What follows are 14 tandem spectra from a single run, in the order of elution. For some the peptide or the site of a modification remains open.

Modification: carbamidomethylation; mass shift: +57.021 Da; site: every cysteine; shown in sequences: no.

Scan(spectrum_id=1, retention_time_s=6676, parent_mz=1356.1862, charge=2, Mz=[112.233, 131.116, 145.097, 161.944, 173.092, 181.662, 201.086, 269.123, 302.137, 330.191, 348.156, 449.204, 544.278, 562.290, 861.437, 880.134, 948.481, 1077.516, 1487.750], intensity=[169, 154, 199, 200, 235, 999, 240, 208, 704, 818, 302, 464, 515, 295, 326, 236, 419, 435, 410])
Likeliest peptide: TAEFLVQGTLYPDVVESGGGSGTANIK selected as M+1
ID confidence: 0.90
Lower-ranked matches: none in contention
Explained intensity: 62%
Identified fragments: b3 = 302.137 | b5-H2O = 544.278 | b4 = 449.204 | y12 = 1077.516 | y11 = 948.481 | y16 = 1487.750 | y10 = 861.437 | int. AEF = 348.156 | b5 = 562.290 | int. AE = 201.086 | b2 = 173.092 | a2 = 145.097

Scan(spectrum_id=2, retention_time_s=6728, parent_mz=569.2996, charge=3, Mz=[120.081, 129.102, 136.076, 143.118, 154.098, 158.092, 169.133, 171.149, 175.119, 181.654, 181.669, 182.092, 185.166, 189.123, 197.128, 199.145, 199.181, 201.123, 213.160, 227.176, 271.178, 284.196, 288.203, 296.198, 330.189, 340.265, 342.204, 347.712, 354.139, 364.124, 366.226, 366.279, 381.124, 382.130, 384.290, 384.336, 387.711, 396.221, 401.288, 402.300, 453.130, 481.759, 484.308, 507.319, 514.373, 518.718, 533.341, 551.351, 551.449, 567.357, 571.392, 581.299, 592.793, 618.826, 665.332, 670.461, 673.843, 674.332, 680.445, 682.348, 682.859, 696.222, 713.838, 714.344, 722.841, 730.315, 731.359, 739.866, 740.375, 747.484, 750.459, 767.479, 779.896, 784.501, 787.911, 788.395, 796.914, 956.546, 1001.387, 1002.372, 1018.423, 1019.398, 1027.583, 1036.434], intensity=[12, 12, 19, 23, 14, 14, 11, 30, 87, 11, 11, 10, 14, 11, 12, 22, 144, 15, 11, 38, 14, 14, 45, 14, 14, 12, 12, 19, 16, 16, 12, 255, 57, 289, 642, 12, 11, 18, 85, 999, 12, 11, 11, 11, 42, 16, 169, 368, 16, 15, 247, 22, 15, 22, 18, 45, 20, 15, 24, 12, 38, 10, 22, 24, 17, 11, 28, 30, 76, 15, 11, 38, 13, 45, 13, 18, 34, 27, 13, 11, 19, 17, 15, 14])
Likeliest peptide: unidentified

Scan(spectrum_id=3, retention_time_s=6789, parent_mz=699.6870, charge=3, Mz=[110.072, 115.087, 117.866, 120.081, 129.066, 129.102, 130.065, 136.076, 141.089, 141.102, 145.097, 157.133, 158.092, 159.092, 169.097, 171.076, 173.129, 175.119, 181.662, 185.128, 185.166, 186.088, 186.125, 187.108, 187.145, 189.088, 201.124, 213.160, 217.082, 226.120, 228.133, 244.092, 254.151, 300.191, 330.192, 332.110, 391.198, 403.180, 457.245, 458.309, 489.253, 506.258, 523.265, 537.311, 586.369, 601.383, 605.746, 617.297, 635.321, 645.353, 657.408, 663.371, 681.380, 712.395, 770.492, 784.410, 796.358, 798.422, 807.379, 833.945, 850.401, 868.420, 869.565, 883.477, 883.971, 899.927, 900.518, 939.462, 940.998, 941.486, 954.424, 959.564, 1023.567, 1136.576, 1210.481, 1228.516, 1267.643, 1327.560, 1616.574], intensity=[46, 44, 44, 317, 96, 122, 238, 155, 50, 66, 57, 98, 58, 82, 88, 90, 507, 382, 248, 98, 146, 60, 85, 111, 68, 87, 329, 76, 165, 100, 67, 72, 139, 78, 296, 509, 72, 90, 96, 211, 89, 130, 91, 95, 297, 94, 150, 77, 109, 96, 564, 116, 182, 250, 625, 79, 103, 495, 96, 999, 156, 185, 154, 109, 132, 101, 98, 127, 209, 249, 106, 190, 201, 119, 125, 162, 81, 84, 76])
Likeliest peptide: TDDVAGDGTTTATVLAQALVR and a sodium ion in place of a proton (+21.982 Da), position not fixed by the fragments
ID confidence: 0.90
Lower-ranked matches: none in contention
Identified fragments: y17²⁺ = 833.945 | y7 = 770.492 | y6 = 657.408 | b3 = 332.110 | y16²⁺ = 798.422 | y1 = 175.119 | y5 = 586.369 | y4 = 458.309 | y19²⁺ = 940.998 | b2 = 217.082 | b13 = 1228.516 | y8 = 869.565 | y18²⁺ isotope = 883.971 | b13-H2O = 1210.481 | y18²⁺ = 883.477 | a2 = 189.088 | b14 = 1327.560 | int. VAG = 228.133 | y1-NH3 = 158.092

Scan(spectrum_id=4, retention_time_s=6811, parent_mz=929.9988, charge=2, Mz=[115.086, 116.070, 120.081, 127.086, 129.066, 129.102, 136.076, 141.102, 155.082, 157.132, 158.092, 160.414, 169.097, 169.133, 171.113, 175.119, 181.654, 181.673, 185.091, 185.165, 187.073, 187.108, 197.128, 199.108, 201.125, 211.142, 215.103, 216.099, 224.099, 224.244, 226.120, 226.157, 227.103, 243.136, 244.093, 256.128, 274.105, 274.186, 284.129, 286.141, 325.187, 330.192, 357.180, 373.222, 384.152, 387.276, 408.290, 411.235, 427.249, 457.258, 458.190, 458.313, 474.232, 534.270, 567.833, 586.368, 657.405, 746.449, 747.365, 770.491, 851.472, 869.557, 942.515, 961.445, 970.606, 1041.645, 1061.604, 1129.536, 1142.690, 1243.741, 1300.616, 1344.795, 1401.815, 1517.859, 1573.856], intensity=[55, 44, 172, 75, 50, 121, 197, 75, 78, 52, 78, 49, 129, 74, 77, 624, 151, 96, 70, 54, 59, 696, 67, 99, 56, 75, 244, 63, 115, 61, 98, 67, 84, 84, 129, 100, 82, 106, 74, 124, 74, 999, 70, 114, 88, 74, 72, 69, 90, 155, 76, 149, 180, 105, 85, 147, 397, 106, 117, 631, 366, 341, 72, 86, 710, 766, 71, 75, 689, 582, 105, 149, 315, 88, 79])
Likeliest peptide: DVAGDGTTTATVLAQALVR
ID confidence: 0.99
Lower-ranked matches: none in contention
Explained intensity: 56%
Identified fragments: y10 = 1041.645 | y9 = 970.606 | a2 = 187.108 | y11 = 1142.690 | y7 = 770.491 | y1 = 175.119 | y12 = 1243.741 | y6 = 657.405 | y8 = 869.557 | y14 = 1401.815 | b2 = 215.103 | y4 = 458.313 | y13 = 1344.795 | y5 = 586.368 | int. AGD = 244.093 | b3 = 286.141 | y2 = 274.186 | int. DGT = 274.105 | y16 = 1573.856 | y1-NH3 = 158.092 | int. VA = 171.113 | b5 = 458.190 | y3 = 387.276 | int. TV = 201.125 | int. AG = 129.066

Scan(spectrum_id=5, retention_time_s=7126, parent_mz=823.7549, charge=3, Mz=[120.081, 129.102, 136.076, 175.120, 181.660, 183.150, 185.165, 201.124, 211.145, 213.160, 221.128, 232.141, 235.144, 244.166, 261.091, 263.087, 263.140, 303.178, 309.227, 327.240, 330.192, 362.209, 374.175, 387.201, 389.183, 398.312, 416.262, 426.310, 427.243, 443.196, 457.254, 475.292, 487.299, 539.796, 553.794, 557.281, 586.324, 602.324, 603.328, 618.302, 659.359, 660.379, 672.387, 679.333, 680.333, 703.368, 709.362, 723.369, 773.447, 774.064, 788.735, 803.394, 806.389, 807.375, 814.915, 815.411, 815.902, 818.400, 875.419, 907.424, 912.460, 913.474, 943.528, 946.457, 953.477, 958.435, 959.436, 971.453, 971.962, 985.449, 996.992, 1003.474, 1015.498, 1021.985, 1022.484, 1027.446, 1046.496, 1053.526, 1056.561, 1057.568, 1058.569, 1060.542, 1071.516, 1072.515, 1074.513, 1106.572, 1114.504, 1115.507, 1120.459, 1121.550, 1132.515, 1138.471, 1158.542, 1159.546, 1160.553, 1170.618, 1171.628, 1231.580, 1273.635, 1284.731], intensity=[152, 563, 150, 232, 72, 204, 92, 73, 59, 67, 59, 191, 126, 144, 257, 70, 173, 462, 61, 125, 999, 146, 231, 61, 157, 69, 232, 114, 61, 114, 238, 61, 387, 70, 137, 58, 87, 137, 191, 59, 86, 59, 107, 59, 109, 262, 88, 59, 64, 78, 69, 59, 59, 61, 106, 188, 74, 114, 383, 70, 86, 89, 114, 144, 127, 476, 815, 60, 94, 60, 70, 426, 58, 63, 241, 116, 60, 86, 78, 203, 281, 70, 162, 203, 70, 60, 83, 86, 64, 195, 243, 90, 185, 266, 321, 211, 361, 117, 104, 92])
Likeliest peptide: KVVVTKDETTIVEGAGDTDAIAGR + an aluminium ion in place of three protons (+23.958 Da) (site open)
ID confidence: 0.90
Lower-ranked matches: none in contention
Identified fragments: y3 = 303.178 | y11 = 1003.474 | y5 = 487.299 | y9 = 875.419 | y7 = 703.368 | y12 = 1132.515 | y20²⁺ = 1022.484 | y4 = 416.262 | y1 = 175.120 | y22²⁺ = 1121.550 | y2 = 232.141 | y10 = 946.457 | y6 = 602.324 | b3 = 327.240 | y13 = 1231.580 | b4 = 426.310 | y8 = 818.400 | y19²⁺ = 971.962 | y12-NH3 = 1115.507 | y12-H2O = 1114.504 | a4 = 398.312 | b3-H2O = 309.227 | y15²⁺ = 723.369 | b2-NH3 = 211.145

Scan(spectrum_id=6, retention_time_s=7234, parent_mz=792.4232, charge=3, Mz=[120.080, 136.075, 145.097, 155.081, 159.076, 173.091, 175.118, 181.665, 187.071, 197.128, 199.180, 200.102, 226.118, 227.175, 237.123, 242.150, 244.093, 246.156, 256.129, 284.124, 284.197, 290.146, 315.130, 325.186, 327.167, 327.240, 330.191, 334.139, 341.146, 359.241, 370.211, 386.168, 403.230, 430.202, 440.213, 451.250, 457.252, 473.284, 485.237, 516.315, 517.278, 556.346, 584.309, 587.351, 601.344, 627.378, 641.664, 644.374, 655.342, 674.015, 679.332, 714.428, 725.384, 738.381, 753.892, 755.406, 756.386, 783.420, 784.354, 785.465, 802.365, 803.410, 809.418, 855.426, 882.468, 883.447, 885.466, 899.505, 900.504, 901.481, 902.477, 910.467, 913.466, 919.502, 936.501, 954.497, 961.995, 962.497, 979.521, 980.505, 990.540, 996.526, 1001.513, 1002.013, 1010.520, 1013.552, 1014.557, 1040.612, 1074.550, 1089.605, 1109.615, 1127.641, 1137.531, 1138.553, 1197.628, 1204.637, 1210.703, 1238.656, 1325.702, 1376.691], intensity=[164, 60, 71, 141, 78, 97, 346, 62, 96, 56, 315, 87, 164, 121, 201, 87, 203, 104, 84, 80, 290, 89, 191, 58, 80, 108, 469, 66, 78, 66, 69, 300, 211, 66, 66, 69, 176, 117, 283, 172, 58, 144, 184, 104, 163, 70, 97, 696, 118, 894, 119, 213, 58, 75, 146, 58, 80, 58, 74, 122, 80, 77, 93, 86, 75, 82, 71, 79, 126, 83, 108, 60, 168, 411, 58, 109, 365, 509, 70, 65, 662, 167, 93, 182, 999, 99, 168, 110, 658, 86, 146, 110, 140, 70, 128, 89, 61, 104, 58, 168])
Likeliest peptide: LIGAPPGYVGYEAGGQLTEAVRR selected as M+1
ID confidence: 0.90
Lower-ranked matches: none in contention
Explained intensity: 30%
Identified fragments: y19²⁺ = 1010.520 | y21²⁺ = 1074.550 | y18²⁺ isotope = 962.497 | y18²⁺ = 961.995 | y1 = 175.118 | a2 = 199.180 | b3 = 284.197 | int. EAGG = 315.130 | y19-NH3²⁺ = 1002.013 | y17²⁺ = 913.466 | int. GAP = 226.118 | y14²⁺ = 753.892 | b2 = 227.175 | y19-H2O²⁺ = 1001.513 | int. IGA = 242.150 | y15²⁺ = 803.410 | Imm-Y = 136.075 | y13²⁺ = 725.384

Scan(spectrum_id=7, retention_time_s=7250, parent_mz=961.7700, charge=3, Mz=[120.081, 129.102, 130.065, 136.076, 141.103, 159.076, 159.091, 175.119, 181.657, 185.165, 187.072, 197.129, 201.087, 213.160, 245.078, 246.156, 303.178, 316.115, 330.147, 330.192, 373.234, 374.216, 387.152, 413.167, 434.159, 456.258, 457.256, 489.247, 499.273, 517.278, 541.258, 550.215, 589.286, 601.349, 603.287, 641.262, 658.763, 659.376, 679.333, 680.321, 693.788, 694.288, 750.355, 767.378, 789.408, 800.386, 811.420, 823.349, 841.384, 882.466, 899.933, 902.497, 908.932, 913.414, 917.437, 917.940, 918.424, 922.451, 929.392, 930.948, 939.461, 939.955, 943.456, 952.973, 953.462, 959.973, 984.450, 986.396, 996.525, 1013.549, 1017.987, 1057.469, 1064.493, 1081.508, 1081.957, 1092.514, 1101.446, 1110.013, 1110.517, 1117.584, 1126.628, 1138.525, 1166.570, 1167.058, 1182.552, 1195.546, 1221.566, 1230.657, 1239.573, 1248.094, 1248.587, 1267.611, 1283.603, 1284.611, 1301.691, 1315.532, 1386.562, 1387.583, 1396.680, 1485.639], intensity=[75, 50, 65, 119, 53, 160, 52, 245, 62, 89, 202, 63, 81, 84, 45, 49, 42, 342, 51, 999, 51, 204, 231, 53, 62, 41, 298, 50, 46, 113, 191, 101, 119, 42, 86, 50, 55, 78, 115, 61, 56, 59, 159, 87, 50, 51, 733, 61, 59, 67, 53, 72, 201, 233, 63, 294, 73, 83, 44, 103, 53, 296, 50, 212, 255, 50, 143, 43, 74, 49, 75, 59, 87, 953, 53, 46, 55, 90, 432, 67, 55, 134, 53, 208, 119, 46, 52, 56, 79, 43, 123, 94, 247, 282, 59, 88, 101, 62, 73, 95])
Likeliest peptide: DAEAYLGEDITDAVITTPAYFNDAQR + an aluminium ion in place of three protons (+23.958 Da) (site open)
ID confidence: 0.90
Lower-ranked matches: none in contention
Identified fragments: y9 = 1081.508 | b3 = 316.115 | y11 isotope = 1284.611 | y11 = 1283.603 | y1 = 175.119 | y7 = 913.414 | b4 = 387.152 | y3 = 374.216 | b2 = 187.072 | y9²⁺ = 541.258 | a2 = 159.076 | y6 = 750.355 | y8 = 984.450 | y10 = 1182.552 | Imm-Y = 136.076 | b5 = 550.215 | y5 = 603.287 | Imm-F = 120.081 | y12 = 1396.680 | y4 = 489.247 | y2 = 303.178

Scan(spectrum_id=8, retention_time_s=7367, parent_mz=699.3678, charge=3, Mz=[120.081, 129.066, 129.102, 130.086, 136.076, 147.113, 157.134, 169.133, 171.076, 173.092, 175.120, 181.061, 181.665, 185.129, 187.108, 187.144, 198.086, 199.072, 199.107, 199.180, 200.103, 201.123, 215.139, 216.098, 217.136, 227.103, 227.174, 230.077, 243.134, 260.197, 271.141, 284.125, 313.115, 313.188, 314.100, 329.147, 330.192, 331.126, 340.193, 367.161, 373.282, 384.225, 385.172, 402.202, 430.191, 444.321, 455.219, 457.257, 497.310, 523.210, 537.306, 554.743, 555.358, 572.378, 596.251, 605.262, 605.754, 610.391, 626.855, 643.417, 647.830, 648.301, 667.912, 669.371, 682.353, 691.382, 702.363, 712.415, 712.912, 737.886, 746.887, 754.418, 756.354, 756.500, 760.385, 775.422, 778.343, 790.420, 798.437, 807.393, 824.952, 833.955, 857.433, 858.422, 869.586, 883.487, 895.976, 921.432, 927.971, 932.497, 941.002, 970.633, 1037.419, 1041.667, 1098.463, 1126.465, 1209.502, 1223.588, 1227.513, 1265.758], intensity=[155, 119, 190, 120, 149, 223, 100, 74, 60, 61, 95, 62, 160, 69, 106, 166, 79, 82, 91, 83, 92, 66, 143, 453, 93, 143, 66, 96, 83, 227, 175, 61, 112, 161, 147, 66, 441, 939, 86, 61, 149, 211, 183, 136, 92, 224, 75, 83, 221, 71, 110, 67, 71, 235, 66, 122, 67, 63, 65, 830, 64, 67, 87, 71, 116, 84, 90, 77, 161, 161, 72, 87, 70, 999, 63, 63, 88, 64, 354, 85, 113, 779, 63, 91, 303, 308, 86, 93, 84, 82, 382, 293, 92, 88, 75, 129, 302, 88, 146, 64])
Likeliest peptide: no reliable match

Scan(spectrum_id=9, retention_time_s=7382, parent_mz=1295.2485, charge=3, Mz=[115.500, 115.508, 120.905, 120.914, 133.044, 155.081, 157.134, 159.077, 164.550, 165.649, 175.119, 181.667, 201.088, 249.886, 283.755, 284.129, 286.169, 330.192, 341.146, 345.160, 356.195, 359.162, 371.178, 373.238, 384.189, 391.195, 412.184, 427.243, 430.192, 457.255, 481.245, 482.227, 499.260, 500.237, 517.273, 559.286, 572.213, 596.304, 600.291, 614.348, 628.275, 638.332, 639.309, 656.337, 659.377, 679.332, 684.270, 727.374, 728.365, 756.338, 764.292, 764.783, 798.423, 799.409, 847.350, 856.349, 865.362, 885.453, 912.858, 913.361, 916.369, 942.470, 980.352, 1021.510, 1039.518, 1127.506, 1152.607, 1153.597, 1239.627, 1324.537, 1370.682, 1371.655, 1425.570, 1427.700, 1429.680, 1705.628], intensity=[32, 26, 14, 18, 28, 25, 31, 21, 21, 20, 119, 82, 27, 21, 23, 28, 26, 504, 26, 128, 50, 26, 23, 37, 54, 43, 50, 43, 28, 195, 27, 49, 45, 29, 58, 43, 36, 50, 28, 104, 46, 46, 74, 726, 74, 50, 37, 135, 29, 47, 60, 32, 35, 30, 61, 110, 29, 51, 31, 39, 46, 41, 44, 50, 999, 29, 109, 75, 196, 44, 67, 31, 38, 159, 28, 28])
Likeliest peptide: AICPGEGACGGMYTANTMASAAEALGMSLPGSAAPPATDR selected as M+1
ID confidence: 0.90
Lower-ranked matches: none in contention
Explained intensity: 61%
Identified fragments: y11 = 1039.518 | y6 = 656.337 | y13 = 1239.627 | y15 = 1427.700 | y7 = 727.374 | b3 = 345.160 | y1 = 175.119 | y12 = 1152.607 | y6-NH3 = 639.309 | y14 = 1370.682 | int. PGSAA = 384.189 | y9 = 885.453 | int. PGEGA = 412.184 | y11-H2O = 1021.510 | int. PPATD = 482.227 | b8 = 756.338 | y6-H2O = 638.332 | b9 = 916.369 | b6 = 628.275 | b13 = 1324.537 | y3 = 391.195 | y5 = 559.286 | y10 = 942.470 | b14 = 1425.570 | int. PGEGAC = 572.213 | y8 = 798.423 | a2 = 157.134 | Imm-C(cam) = 133.044 | int. PGSAAP = 481.245 | int. AE = 201.088 | int. PGEG = 341.146 | int. PG = 155.081 | int. ICP = 371.178 | int. AS = 159.077

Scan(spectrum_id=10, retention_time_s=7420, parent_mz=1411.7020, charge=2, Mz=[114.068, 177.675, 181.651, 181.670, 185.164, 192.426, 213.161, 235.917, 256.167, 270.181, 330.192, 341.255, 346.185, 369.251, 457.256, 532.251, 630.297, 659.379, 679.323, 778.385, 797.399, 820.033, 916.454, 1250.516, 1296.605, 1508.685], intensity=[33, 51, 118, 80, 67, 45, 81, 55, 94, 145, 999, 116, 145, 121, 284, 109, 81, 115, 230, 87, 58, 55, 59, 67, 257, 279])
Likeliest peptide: IVGVVENMSGLTLPDGTTMQVFGEGGGR selected as M+1
ID confidence: 0.90
Lower-ranked matches: none in contention
Explained intensity: 45%
Identified fragments: y15 = 1508.685 | y13 = 1296.605 | y7 = 679.323 | b3 = 270.181 | y4 = 346.185 | b4 = 369.251 | a4 = 341.255 | y6 = 532.251 | int. VGV = 256.167 | y8 = 778.385 | b2 = 213.161 | a2 = 185.164

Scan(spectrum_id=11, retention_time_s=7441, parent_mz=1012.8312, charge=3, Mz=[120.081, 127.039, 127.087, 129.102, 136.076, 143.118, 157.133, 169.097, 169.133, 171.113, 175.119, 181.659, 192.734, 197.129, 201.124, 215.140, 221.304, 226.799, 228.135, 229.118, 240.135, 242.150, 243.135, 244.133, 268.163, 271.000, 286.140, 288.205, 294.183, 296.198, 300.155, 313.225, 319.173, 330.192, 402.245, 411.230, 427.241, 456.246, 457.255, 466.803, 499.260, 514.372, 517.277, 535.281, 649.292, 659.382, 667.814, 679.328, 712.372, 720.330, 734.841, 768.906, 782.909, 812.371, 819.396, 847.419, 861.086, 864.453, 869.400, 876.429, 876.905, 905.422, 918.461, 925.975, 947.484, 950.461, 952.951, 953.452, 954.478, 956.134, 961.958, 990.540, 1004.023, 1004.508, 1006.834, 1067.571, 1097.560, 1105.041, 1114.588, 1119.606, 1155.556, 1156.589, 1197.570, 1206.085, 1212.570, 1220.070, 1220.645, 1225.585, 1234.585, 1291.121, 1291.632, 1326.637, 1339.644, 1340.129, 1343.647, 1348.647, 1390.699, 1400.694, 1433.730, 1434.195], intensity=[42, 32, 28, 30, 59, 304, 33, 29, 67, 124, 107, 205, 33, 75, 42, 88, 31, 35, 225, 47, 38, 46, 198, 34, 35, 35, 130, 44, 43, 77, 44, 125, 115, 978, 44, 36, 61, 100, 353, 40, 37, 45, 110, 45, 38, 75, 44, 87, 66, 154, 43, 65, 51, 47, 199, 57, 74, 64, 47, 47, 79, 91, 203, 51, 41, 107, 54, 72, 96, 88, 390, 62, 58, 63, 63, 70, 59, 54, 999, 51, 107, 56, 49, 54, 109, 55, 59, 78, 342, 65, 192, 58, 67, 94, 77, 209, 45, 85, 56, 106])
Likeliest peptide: AVGIDLGTTNSVVSVLEGGDPVVVANSEGSR and a calcium ion in place of two protons (+37.947 Da), position not fixed by the fragments
ID confidence: 0.90
Lower-ranked matches: none in contention
Identified fragments: y11 = 1114.588 | y25²⁺ = 1234.585 | a2 = 143.118 | b3 = 228.135 | y27²⁺ = 1348.647 | y9 = 918.461 | y8 = 819.396 | y26²⁺ isotope = 1291.632 | y7 = 720.330 | int. GID = 286.140 | b2 = 171.113 | y3 = 319.173 | y1 = 175.119 | y23²⁺ = 1155.556 | b5 = 456.246 | y27-NH3²⁺ = 1340.129 | y18²⁺ = 905.422 | y29³⁺ = 956.134 | y25-H2O²⁺ = 1225.585 | y14 = 1343.647 | int. PVV = 296.198 | int. PV = 197.129 | int. PV-CO = 169.133 | y27-H2O²⁺ = 1339.644 | y26²⁺ = 1291.121 | precursor-H2O³⁺ = 1006.834 | y11-NH3 = 1097.560 | y14-NH3 = 1326.637 | y24²⁺ = 1206.085 | y24-NH3²⁺ = 1197.570 | y16²⁺ = 812.371 | int. ID = 229.118 | int. ID-CO = 201.124 | y6 = 649.292

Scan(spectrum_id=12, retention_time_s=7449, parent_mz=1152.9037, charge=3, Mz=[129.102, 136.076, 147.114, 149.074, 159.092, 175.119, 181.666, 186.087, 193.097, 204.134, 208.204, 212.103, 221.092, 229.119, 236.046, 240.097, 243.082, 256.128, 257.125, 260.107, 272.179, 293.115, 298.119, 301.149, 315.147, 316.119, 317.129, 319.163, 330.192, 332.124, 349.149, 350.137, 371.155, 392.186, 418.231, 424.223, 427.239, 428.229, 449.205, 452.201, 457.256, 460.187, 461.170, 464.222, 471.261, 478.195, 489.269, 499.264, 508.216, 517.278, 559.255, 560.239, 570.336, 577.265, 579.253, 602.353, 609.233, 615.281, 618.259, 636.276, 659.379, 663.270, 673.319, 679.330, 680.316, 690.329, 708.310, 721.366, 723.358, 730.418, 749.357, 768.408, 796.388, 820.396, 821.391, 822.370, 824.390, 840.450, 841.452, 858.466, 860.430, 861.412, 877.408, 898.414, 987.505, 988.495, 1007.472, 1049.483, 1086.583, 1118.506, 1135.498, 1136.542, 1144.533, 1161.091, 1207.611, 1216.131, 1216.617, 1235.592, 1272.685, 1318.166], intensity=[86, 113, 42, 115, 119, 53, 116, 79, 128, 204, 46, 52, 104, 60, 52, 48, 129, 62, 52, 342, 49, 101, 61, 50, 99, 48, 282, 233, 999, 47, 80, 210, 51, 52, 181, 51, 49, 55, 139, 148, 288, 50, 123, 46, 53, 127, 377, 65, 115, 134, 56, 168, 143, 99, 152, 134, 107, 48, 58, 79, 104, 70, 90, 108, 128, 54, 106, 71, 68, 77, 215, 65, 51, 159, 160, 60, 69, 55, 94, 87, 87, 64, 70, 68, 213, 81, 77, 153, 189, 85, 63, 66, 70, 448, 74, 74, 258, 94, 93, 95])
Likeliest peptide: MQGYEVLWQPGTDHAGIATQSVVEQQLAVDGK selected as M+1
ID confidence: 0.99
Lower-ranked matches: none in contention
Explained intensity: 48%
Identified fragments: y23²⁺ = 1161.091 | y5 = 489.269 | b2 = 260.107 | b3 = 317.129 | y24-NH3²⁺ = 1216.617 | y3 = 319.163 | y9 = 987.505 | int. GYE = 350.137 | y2 = 204.134 | y10 = 1086.583 | y4 = 418.231 | b7 = 821.391 | int. PGTDHA = 579.253 | int. GYEV = 449.205 | y6 = 602.353 | b2-NH3 = 243.082 | int. QGYE = 478.195 | Imm-W = 159.092 | int. PGTDH = 508.216 | Imm-Y = 136.076 | b5 = 609.233 | b6 = 708.310 | y25²⁺ = 1318.166 | y8-NH3 = 841.452 | y12 = 1272.685 | y8 = 858.466 | y1-H2O = 129.102 | b9-NH3 = 1118.506 | int. QGY = 349.149 | y7 = 730.418 | b8 = 1007.472 | y24-H2O²⁺ = 1216.131 | int. LWQ = 428.229 | y8-H2O = 840.450 | y5-H2O = 471.261 | int. YEV = 392.186 | int. PGTD = 371.155 | y3-H2O = 301.149 | int. GYE-H2O = 332.124 | y1 = 147.114

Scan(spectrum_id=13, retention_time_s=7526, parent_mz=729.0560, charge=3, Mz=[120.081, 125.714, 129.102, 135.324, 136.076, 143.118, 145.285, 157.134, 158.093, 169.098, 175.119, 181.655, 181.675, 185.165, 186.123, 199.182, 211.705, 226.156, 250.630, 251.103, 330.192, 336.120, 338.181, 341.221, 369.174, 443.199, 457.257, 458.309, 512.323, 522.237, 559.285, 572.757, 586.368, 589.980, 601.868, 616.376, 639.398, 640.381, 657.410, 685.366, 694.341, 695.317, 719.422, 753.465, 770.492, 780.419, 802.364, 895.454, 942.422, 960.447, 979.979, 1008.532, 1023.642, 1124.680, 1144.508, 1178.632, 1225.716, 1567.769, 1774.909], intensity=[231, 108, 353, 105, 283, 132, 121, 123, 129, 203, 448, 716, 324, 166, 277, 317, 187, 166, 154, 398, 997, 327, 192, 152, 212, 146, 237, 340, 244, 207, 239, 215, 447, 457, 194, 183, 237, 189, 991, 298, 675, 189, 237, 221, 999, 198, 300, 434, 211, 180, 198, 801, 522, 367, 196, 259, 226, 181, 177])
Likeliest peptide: KTDDVAGDGTTTAT[Dehydrated]VLAQALVR
ID confidence: 0.30
Lower-ranked matches: KTDDVAGDGTTT[Dehydrated]ATVLAQALVR [0.05]
Positional isomers that this scan does not fully resolve.
Identified fragments under the best match: y7 = 770.492 | y6 = 657.410 | y10 = 1023.642 | y1 = 175.119 | y5 = 586.368 | y11 = 1124.680 | y4 = 458.309 | b8 = 802.364 | y10²⁺ = 512.323 | y12 = 1225.716 | y7-NH3 = 753.465 | b12-H2O²⁺ = 572.757 | b10-H2O = 942.422 | b11-H2O²⁺ = 522.237 | b12-H2O = 1144.508 | y6-NH3 = 640.381 | y1-NH3 = 158.093

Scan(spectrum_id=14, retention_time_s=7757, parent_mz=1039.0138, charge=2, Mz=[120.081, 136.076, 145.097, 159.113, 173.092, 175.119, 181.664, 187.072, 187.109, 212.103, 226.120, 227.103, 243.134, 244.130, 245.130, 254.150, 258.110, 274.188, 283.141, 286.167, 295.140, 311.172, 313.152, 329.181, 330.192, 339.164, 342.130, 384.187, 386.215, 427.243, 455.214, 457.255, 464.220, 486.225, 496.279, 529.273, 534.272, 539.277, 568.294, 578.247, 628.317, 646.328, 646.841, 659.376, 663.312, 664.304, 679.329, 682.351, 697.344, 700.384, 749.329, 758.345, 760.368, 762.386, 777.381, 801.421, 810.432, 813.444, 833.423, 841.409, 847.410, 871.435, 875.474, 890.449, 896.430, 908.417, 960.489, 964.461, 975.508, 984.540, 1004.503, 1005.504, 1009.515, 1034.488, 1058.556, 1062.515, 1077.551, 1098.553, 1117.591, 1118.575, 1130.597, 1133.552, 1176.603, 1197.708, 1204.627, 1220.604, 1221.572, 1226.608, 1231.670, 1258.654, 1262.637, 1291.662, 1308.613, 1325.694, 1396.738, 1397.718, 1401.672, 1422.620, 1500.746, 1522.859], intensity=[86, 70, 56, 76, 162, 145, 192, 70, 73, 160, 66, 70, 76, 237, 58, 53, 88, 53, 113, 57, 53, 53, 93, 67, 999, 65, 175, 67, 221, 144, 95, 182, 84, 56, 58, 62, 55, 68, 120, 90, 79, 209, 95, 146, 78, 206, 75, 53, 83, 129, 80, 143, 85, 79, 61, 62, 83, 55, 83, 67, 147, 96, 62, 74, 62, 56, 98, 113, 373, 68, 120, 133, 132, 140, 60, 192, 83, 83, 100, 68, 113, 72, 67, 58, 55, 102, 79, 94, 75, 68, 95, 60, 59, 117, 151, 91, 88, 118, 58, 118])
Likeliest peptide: TAAISAGDQSIGDLIAEAMDK
ID confidence: 0.90
Lower-ranked matches: none in contention
Explained intensity: 13%
Identified fragments: b3 = 244.130 | y6 = 664.304 | y10 = 1062.515 | b2 = 173.092 | y9 = 1005.504 | y12 = 1262.637 | y7-NH3 = 760.368 | y4 = 464.220 | b3-H2O = 226.120 | y7 = 777.381 | a2 = 145.097

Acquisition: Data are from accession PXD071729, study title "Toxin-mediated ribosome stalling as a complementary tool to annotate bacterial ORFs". The sample derives from Mycobacterium tuberculosis H37Rv. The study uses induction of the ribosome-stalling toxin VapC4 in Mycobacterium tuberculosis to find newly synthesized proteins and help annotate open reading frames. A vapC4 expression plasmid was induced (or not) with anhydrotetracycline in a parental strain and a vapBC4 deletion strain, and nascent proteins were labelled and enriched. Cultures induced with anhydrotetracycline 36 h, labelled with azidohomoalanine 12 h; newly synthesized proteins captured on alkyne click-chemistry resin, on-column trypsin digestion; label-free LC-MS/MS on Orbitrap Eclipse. The digestion used trypsin. The measurements were made on Orbitrap Eclipse.